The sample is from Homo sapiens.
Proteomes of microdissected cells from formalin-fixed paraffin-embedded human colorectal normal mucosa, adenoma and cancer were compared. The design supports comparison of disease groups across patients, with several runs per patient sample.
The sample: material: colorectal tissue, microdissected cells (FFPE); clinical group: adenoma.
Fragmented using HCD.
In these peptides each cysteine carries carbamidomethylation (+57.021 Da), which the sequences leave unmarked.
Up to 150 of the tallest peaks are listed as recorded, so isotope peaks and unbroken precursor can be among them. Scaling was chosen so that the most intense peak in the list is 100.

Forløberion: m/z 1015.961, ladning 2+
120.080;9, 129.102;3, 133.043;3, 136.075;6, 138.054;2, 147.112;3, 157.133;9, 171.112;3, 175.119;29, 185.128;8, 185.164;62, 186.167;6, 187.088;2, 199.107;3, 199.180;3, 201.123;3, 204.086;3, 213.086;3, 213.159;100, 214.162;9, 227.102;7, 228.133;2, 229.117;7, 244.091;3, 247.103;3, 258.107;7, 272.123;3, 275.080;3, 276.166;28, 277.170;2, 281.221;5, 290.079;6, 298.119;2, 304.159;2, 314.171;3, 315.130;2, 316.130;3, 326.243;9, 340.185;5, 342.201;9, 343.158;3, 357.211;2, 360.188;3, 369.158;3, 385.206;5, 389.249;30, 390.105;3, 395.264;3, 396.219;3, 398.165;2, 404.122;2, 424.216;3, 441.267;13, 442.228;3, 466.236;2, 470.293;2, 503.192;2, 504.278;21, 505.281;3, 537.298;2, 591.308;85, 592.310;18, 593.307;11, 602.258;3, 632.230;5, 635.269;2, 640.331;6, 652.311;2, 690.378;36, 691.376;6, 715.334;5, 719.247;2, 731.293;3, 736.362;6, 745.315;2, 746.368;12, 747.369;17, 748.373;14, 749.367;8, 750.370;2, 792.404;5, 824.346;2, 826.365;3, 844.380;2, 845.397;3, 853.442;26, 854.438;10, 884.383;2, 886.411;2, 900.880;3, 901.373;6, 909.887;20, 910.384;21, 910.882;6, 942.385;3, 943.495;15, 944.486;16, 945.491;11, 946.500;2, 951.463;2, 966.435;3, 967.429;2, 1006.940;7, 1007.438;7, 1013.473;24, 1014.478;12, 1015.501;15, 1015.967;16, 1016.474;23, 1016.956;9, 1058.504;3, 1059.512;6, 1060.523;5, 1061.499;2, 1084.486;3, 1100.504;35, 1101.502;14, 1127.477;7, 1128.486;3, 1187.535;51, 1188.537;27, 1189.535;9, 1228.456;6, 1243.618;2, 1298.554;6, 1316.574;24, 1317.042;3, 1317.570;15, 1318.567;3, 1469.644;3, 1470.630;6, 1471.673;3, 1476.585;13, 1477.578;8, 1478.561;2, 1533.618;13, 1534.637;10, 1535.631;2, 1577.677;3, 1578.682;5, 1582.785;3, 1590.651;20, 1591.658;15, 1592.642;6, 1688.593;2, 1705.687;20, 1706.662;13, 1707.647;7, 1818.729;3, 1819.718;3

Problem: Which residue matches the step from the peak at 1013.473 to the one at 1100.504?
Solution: Subtraction gives 87.031, which matches the residue mass of serine (S) (87.032).

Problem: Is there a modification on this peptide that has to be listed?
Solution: No, none.

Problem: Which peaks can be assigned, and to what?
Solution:
175.119 → y(1)
276.166 → y(2)
389.249 → y(3)
504.278 → y(4)
591.308 → y(5)
690.378 → y(6)
853.442 → y(7)
1013.473 → y(8)
1100.504 → y(9)
1187.535 → y(10)
1316.574 → y(11)
1533.618 → y(13)
1590.651 → y(14)
1705.687 → y(15)
909.887 → y(16)²⁺
966.435 → y(17)²⁺
213.159 → b(2)
326.243 → b(3)
441.267 → b(4)
715.334 → b(7)
844.380 → b(8)
1298.554 → y(11)-H2O
900.880 → y(16)-H2O²⁺
901.373 → y(16)-NH3²⁺
537.298 → b(6)-H2O
826.365 → b(8)-H2O
185.164 → a(2)
1015.967 → prec²⁺
201.123 → internal LD-CO
229.117 → internal LD
275.080 → internal GGC
290.079 → internal CE
342.201 → internal LLD
343.158 → internal LDGG
390.105 → internal DGGC
404.122 → internal GGCE
133.043 → imm. C(cam)
136.075 → imm. Y
186.167 → a(2) M+1
214.162 → b(2) M+1
277.170 → y(2) M+1
505.281 → y(4) M+1
592.310 → y(5) M+1
691.376 → y(6) M+1
854.438 → y(7) M+1
910.384 → y(16)²⁺ M+1
910.882 → y(16)²⁺ M+2
1014.478 → y(8) M+1
1016.474 → prec²⁺ M+1
1101.502 → y(9) M+1
1188.537 → y(10) M+1
1189.535 → y(10) M+2
1317.570 → y(11) M+1
1318.567 → y(11) M+2
1591.658 → y(14) M+1

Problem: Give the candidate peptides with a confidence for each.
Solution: VLLDGGCESSCYVSDITR, probability 0.99

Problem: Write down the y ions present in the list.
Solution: y1, y2, y3, y4, y5, y6, y7, y8, y9, y10, y11, y13, y14, y15, y16 and y17.

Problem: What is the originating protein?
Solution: Xaa-Pro aminopeptidase 3 (XPNPEP3, Q9NQH7), residues 328 to 345.

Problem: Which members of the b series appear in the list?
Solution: b2, b3, b4, b7 and b8.